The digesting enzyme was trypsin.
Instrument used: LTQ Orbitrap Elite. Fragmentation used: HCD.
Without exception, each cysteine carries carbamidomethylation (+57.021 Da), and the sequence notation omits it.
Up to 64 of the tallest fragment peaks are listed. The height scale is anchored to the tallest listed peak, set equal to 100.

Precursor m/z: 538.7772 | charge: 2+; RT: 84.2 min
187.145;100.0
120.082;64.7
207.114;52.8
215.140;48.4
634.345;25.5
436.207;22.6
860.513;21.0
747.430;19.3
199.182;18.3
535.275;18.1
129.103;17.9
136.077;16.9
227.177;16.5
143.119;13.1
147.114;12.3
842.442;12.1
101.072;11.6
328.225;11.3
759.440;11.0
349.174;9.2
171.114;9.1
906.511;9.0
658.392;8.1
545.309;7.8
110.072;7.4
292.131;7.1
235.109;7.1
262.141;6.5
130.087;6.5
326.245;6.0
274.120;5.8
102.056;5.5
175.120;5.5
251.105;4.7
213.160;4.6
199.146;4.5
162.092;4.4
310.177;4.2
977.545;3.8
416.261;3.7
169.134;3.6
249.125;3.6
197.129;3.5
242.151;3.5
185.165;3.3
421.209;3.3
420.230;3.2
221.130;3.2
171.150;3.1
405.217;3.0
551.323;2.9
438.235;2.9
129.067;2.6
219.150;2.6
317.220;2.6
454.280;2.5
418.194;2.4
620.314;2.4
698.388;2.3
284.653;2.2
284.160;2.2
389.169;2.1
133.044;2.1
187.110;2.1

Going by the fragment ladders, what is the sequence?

The 2+ precursor at m/z 538.7772 corresponds to a neutral mass of 1075.540 Da.

The y ladder begins at 19.018 (water plus a proton) and is read from the C-terminus:
y1 147.114: +128.096 = K
y2 310.177: +163.063 = Y
y3 438.235: +128.058 = Q
y4 551.323: +113.088 = L/I
y5 698.388: +147.065 = F
y7 842.442: +144.054 = tentatively G + S, order unknown
Last y ion to MH+: 234.11 = tentatively A + Y, or F + S, or H + P, order unknown

We read the b series from the N-terminus, starting from a proton (1.007):
b2 235.109: +234.102 = tentatively A + Y, or F + S, or H + P, order unknown
b3 292.131: +57.022 = G

From b 292.131, y 698.388 and the neutral mass: 87.04 = S

Putting the steps together: <gap 234.102>GSFLQYK. This is not a full sequence. L = Leu or Ile.

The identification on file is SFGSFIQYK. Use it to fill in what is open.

234.102: SF, 234.100 by calculation
Whole peptide: calculated 1075.534 Da, measured 1075.540.

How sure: 99%
Peak identities:
m/z 120.082: Imm-F
m/z 207.114: a2
m/z 129.103: y1-H2O
m/z 136.077: Imm-Y
m/z 147.114: y1
m/z 842.442: y7
m/z 101.072: Imm-Q
m/z 292.131: b3
m/z 235.109: b2
m/z 130.087: y1-NH3
m/z 274.120: b3-H2O
m/z 310.177: y2
m/z 421.209: y3-NH3
m/z 405.217: int(IQY)
m/z 551.323: y4
m/z 438.235: y3
m/z 698.388: y5
Likely interfering peptide: VAFTIEQIR, 2+, precursor 538.81. Ions: b2 171.114, y1 175.120, y3 416.261, y4 545.309, y5 658.392, y6 759.440, y7 906.511, y8 977.545